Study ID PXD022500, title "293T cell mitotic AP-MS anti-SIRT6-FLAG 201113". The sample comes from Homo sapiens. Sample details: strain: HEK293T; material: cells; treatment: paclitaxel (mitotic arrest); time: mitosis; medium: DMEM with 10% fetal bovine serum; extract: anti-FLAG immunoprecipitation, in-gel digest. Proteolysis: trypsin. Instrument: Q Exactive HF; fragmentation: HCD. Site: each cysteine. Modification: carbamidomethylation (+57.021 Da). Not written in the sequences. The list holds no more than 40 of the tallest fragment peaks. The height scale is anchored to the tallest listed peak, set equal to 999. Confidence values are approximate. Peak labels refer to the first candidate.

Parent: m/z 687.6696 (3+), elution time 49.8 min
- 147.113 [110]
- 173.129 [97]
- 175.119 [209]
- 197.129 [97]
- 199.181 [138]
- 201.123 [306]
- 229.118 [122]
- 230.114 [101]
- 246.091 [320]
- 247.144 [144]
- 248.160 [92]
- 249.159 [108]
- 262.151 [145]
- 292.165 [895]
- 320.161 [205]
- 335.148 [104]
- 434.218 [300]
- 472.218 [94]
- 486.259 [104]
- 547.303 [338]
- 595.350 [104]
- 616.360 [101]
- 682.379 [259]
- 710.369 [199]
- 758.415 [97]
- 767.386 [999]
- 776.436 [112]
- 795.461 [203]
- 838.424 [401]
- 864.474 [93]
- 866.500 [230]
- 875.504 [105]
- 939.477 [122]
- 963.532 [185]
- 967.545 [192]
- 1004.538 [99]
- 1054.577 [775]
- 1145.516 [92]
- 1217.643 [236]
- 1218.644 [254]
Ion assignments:
175.119 y1 +R
335.148 y2 +C
434.218 y3 +V
547.303 y4 +I
710.369 y5 +Y
767.386 y6 +G
838.424 y7 +A
939.477 y8 +T
246.091 b2 +MN
230.114 internal-TAG
Matches: {"MNLTQLYGSNTAGYIVCR": "99%"}
Molecular formula: C88H141N25O28S2; Calculated mass: 2059.9819 Da; Share of listed intensity explained: 35%; Backbone bonds with an ion: 9 of 17; Protein: Nuclear pore complex protein Nup160 (NUP160, Q12769); Position in protein: 701-718; Protein's organism: Homo sapiens